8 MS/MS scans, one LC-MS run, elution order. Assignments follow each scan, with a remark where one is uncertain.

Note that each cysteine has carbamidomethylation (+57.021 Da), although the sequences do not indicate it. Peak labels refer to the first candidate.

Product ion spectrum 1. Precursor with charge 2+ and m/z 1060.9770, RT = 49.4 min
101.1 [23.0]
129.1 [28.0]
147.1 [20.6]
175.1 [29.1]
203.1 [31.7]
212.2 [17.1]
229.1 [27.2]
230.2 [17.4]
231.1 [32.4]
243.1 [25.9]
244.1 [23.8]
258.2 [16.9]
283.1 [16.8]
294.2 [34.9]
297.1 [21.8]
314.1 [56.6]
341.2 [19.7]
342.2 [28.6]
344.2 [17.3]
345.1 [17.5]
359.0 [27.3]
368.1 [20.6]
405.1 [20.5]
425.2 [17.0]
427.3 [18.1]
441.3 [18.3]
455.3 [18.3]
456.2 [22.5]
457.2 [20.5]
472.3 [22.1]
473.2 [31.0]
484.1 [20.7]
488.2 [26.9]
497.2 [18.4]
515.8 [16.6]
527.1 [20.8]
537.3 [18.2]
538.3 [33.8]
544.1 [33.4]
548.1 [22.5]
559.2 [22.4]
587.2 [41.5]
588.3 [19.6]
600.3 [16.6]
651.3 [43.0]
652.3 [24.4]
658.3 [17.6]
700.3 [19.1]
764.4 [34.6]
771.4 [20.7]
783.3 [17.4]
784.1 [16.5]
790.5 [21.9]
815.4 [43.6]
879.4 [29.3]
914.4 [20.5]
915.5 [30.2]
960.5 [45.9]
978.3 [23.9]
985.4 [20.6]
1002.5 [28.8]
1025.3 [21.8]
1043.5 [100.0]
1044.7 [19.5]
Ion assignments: [(147.1, "y1+ +K"), (294.2, "y2+ +M[+15.9949]"), (537.3, "y4+ +NE"), (651.3, "y5+ +N"), (764.4, "y6+ +L"), (879.4, "y7+ +D"), (231.1, "b2+ +SE[+14.0157]"), (359.0, "b3+ +Q"), (473.2, "b4+ +N"), (915.5, "b9+"), (129.1, "y1-H2O+"), (960.5, "y8-H2O+"), (341.2, "b3-H2O+"), (342.2, "b3-NH3+"), (456.2, "b4-NH3+"), (783.3, "b8-NH3+"), (203.1, "a2+")]
Plausible peptides:
1. SE[+14.0157]QNAQGADEVVDLNNEM[+15.9949]K 85%
Theoretical neutral mass: 2119.9328 Da
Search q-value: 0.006
Measured neutral mass: 2119.939 Da

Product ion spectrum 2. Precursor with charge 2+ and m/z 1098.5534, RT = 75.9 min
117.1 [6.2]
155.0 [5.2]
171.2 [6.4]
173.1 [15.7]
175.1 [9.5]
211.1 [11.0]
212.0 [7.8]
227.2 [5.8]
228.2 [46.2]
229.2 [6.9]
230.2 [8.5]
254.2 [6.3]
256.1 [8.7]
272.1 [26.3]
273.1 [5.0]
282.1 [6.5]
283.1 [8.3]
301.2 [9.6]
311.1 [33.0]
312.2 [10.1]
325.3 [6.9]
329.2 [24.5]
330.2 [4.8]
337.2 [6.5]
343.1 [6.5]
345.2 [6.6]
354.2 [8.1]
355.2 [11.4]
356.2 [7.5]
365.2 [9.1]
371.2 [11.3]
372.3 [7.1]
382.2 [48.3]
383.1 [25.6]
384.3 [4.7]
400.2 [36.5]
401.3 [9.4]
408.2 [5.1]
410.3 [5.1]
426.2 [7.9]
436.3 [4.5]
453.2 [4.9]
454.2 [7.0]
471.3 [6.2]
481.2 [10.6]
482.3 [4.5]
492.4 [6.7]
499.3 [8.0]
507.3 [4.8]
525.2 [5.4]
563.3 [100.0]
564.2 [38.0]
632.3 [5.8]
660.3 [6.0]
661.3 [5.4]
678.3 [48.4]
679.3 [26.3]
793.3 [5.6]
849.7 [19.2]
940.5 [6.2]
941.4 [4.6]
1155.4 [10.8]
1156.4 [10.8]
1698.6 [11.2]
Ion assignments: [(175.1, "y1+ +R"), (345.2, "y3+ +GI"), (492.4, "y4+ +F"), (563.3, "y5+ +A"), (678.3, "y6+ +N[+0.9840]"), (793.3, "y7+ +D"), (940.5, "y8+ +F"), (1155.4, "y10+ +SQ"), (849.7, "y16++"), (228.2, "b2+ +VQ"), (329.2, "b3+ +T"), (400.2, "b4+ +A"), (499.3, "b5+ +V"), (660.3, "y6-H2O+"), (211.1, "b2-NH3+"), (311.1, "b3-H2O+"), (382.2, "b4-H2O+"), (481.2, "b5-H2O+"), (301.2, "a3+"), (471.3, "a5+"), (401.3, "b4+ M+1"), (564.2, "y5+ M+1"), (679.3, "y6+ M+1"), (941.4, "y8+ M+1")]
Plausible peptides:
1. VQTAVPGTSTVSQFDN[+0.9840]AFGIR 98%
Theoretical neutral mass: 2195.0859 Da
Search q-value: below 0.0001
Measured neutral mass: 2195.092 Da

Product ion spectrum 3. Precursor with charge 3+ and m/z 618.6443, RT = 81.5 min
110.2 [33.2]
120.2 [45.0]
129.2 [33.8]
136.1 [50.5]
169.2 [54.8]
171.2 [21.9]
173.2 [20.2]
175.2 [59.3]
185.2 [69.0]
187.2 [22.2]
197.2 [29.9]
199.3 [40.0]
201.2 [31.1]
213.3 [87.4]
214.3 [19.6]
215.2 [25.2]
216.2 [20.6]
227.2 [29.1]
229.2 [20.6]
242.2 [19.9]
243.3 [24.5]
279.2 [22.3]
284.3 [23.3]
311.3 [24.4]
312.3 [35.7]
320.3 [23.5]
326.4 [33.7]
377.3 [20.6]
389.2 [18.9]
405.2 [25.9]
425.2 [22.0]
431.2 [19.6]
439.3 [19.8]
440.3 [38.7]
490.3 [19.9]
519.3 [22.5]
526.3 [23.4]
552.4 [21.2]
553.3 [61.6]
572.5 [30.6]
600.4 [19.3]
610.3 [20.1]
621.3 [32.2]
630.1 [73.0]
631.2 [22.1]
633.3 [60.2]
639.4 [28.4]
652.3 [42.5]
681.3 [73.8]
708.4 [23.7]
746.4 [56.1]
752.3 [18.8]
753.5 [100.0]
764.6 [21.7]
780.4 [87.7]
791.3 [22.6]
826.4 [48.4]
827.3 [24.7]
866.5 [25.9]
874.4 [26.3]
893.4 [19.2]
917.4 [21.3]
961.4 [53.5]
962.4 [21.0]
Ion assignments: [(175.2, "y1+ +R"), (405.2, "y3+ +VM"), (519.3, "y4+ +N"), (633.3, "y5+ +N"), (746.4, "y6+ +L"), (874.4, "y7+ +Q"), (961.4, "y8+ +S"), (610.3, "b5+"), (681.3, "b6+ +A"), (780.4, "b7+ +V"), (893.4, "b8+ +L"), (752.3, "a7+"), (110.2, "imm. H"), (962.4, "y8+ M+1")]
Plausible peptides:
1. HLDQ[+0.9840]DAVLSQLNNVMR 90%
Theoretical neutral mass: 1852.9101 Da
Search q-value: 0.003
Measured neutral mass: 1852.911 Da

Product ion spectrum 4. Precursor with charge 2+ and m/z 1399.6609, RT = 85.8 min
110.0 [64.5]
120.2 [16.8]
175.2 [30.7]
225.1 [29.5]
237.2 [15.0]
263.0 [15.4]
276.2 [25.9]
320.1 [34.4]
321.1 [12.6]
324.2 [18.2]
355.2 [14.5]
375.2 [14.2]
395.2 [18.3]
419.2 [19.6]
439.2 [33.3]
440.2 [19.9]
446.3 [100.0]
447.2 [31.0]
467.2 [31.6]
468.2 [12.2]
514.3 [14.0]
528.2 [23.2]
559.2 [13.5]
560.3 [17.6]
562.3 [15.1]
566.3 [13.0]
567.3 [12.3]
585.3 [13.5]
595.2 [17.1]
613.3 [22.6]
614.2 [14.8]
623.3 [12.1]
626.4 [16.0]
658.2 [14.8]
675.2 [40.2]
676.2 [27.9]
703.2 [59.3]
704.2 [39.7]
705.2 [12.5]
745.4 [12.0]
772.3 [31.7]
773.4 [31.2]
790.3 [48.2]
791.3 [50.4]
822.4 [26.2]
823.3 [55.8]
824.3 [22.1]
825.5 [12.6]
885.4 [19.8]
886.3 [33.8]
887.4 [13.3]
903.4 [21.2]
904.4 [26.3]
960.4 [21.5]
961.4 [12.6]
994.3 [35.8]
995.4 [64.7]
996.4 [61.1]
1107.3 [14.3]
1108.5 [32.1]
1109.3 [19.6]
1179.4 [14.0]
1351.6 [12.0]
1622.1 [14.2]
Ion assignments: [(175.2, "y1+ +R"), (276.2, "y2+ +T"), (375.2, "y3+ +V"), (446.3, "y4+ +A"), (560.3, "y5+ +N"), (822.4, "y7+ +YV"), (994.3, "y9+ +GD"), (1351.6, "y12+ +Q[+0.9840]LD"), (263.0, "b2+ +FD"), (320.1, "b3+ +G"), (467.2, "b4+ +F"), (566.3, "b5+ +V"), (703.2, "b6+ +H"), (790.3, "b7+ +S"), (903.4, "b8+ +I"), (960.4, "b9+ +G"), (772.3, "b7-H2O+"), (885.4, "b8-H2O+"), (439.2, "a4+"), (110.0, "imm. H"), (447.2, "y4+ M+1"), (468.2, "b4+ M+1"), (961.4, "b9+ M+1")]
Plausible peptides:
1. FDGFVHSIGFAPGDQ[+0.9840]LDGDYVNAVTR 65%
2. FDGFVHSIGFAPGDQLDGDYVN[+0.9840]AVTR 20%
Measured neutral mass: 2797.307 Da

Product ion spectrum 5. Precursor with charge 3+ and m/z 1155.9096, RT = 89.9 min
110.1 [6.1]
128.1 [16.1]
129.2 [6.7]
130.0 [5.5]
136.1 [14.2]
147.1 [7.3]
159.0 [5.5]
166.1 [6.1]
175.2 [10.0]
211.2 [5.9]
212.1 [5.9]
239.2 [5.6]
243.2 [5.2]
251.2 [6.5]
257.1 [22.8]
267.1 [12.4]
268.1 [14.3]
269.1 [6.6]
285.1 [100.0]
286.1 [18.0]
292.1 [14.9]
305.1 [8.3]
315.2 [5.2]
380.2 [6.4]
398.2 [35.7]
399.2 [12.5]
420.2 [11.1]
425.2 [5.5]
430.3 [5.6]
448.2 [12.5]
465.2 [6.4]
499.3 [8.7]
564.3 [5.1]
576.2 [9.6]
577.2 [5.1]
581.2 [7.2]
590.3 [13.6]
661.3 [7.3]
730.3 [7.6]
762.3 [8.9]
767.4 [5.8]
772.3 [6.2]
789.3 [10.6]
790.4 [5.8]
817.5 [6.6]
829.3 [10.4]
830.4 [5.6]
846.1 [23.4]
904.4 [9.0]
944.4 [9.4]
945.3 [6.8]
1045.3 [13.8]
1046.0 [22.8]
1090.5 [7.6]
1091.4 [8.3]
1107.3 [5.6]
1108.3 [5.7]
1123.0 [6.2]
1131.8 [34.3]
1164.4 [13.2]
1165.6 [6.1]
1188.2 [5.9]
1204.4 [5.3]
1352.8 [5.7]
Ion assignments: [(175.2, "y1+ +R"), (425.2, "y3+ +SY"), (581.2, "y5+ +GV"), (767.4, "y7+ +SV"), (817.5, "y15++"), (846.1, "y16++ +G"), (1131.8, "y22++"), (1188.2, "y23++ +I"), (1352.8, "y26++ +TNN"), (285.1, "b2+ +[+42.0106]-LE"), (448.2, "b3+ +Y"), (576.2, "b4+ +Q"), (762.3, "b5+ +W"), (1091.4, "b8+ +TNN"), (1204.4, "b9+ +I"), (267.1, "b2-H2O+"), (268.1, "b2-NH3+"), (128.1, "a1+"), (257.1, "a2+"), (420.2, "a3+"), (1045.3, "b18++ or y20++"), (136.1, "imm. Y"), (159.0, "imm. W")]
Plausible peptides:
1. [+42.0106]-LEYQWTNNIGDANTIGTRPDNGLLSVGVSYR 40%
Measured neutral mass: 3464.707 Da

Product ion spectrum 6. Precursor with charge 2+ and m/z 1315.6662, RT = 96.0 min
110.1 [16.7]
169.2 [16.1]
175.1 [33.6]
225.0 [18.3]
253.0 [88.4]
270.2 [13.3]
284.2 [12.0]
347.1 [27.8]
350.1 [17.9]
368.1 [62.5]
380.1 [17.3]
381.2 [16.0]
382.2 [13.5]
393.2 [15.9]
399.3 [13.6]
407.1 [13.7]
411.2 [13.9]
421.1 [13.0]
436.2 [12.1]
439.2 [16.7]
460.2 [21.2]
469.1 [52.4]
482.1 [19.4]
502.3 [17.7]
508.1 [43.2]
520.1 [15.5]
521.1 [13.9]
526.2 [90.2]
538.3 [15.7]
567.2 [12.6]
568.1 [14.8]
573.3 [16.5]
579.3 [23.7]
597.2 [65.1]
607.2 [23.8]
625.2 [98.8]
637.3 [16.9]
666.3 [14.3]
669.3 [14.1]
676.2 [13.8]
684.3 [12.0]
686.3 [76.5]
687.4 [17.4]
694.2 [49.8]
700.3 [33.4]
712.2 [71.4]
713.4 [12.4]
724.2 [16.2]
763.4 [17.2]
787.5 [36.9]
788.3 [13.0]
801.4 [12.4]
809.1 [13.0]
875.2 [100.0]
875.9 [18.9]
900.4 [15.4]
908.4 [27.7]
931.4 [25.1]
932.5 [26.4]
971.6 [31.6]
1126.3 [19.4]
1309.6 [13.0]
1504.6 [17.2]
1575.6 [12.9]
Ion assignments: [(175.1, "y1+ +R"), (347.1, "y3+ +AT"), (460.2, "y4+ +I"), (686.3, "y6+ +PE"), (787.5, "y7+ +T"), (900.4, "y8+ +I"), (971.6, "y9+ +A"), (1504.6, "y14+"), (253.0, "b2+ +DH"), (368.1, "b3+ +D"), (469.1, "b4+ +T"), (526.2, "b5+ +G"), (625.2, "b6+ +V"), (712.2, "b7+ +S"), (809.1, "b8+ +P"), (908.4, "b9+ +V"), (1126.3, "b11+ +FA"), (669.3, "y6-NH3+"), (350.1, "b3-H2O+"), (508.1, "b5-H2O+"), (607.2, "b6-H2O+"), (694.2, "b7-H2O+"), (225.0, "a2+"), (597.2, "a6+"), (684.3, "a7+"), (110.1, "imm. H"), (687.4, "y6+ M+1"), (713.4, "b7+ M+1"), (788.3, "y7+ M+1")]
Plausible peptides:
1. DHDTGVSPVFAGGIE[+14.0157]YAITPEIATR 75%
Measured neutral mass: 2629.318 Da

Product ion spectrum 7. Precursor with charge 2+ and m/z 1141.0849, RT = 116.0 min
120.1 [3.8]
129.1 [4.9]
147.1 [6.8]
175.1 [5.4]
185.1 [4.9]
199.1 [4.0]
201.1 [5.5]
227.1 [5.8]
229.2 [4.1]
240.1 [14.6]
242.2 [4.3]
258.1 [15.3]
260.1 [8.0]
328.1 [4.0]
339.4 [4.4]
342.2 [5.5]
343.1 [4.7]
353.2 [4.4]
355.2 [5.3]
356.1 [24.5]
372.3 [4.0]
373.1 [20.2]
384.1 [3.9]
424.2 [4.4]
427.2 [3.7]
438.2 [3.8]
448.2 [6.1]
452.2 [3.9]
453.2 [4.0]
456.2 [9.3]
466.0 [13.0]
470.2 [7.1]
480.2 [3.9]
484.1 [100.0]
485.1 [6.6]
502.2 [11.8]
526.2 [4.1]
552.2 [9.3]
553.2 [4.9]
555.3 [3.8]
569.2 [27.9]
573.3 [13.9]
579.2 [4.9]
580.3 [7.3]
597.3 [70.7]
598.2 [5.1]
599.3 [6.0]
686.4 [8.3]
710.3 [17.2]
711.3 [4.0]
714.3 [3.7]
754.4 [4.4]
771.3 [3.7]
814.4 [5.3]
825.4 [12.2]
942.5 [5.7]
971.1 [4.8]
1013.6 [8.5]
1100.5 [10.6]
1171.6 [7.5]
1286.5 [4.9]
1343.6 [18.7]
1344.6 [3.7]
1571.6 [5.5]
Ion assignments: [(147.1, "y1+ +K"), (260.1, "y2+ +L"), (373.1, "y3+ +I"), (502.2, "y4+ +E"), (573.3, "y5+ +A"), (686.4, "y6+ +L"), (814.4, "y7+ +Q"), (942.5, "y8+ +Q"), (1013.6, "y9+ +A"), (1100.5, "y10+ +S"), (1171.6, "y11+ +A"), (1286.5, "y12+ +D"), (1343.6, "y13+ +G"), (1571.6, "y15+ +DI"), (227.1, "b2+ +[-18.0106]-ED"), (356.1, "b3+ +E"), (484.1, "b4+ +Q"), (597.3, "b5+ +I"), (710.3, "b6+ +L"), (825.4, "b7+ +D"), (129.1, "y1-H2O+"), (242.2, "y2-H2O+"), (355.2, "y3-H2O+"), (555.3, "y5-H2O+"), (466.0, "b4-H2O+"), (579.2, "b5-H2O+"), (580.3, "b5-NH3+"), (199.1, "a2+"), (328.1, "a3+"), (456.2, "a4+"), (569.2, "a5+"), (598.2, "b5+ M+1"), (711.3, "b6+ M+1"), (1344.6, "y13+ M+1")]
Plausible peptides:
1. [-18.0106]-EDEQILDIGDASAQQLAEILK 75%
Measured neutral mass: 2280.155 Da

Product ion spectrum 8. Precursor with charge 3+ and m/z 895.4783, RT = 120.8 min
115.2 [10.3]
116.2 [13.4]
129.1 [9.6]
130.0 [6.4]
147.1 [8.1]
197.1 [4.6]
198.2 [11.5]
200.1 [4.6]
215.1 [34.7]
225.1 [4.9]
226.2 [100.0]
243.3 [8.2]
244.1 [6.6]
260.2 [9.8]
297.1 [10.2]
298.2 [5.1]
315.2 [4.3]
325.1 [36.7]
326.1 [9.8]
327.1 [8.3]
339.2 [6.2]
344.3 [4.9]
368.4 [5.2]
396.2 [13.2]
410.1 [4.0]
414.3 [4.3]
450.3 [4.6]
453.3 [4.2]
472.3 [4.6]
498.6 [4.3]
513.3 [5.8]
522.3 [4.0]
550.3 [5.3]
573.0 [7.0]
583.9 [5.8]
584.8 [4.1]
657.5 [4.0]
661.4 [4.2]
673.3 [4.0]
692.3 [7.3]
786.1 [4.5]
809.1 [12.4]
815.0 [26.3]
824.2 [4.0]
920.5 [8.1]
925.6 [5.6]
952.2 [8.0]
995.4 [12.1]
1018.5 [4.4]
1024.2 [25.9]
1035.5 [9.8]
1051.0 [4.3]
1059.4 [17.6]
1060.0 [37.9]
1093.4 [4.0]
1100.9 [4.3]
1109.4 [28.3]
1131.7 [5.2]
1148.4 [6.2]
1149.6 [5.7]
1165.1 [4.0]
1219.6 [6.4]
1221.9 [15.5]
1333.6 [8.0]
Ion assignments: [(147.1, "y1+ +K"), (260.2, "y2+ +L"), (692.3, "y5+ +REF"), (920.5, "y7+ +LD"), (1035.5, "y8+ +D"), (1148.4, "y9+ +L"), (1219.6, "y10+ +A"), (1333.6, "y11+ +N"), (824.2, "y14++ +EAL"), (952.2, "y16++ +LE[+14.0157]"), (995.4, "y17++ +S"), (1024.2, "y18++ +G"), (1060.0, "y19++ +A"), (1109.4, "y20++ +V"), (1221.9, "y22++ +PQ"), (129.1, "y1-H2O+"), (1018.5, "y8-NH3+"), (225.1, "b2-H2O+"), (450.3, "b4-H2O+"), (550.3, "b5-NH3+"), (215.1, "a2+"), (243.3, "b2+ or y2-NH3+"), (815.0, "y22+++ or y14-H2O++")]
Plausible peptides:
1. EIPQVAGSLE[+14.0157]EALNALDLDREFLK 85%
Theoretical neutral mass: 2683.4069 Da
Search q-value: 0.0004
Measured neutral mass: 2683.413 Da

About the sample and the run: The origin of the sample is Salmonella phage SPN3US. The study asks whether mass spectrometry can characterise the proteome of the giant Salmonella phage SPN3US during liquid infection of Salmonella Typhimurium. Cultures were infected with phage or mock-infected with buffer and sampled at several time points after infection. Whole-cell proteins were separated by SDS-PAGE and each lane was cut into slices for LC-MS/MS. Conditions of this sample: material: cells; medium: M9CA medium with glucose. Enzyme: trypsin. Acquisition was done on Orbitrap Fusion Lumos. Fragments were measured at unit resolution, so match them within 0.5 m/z.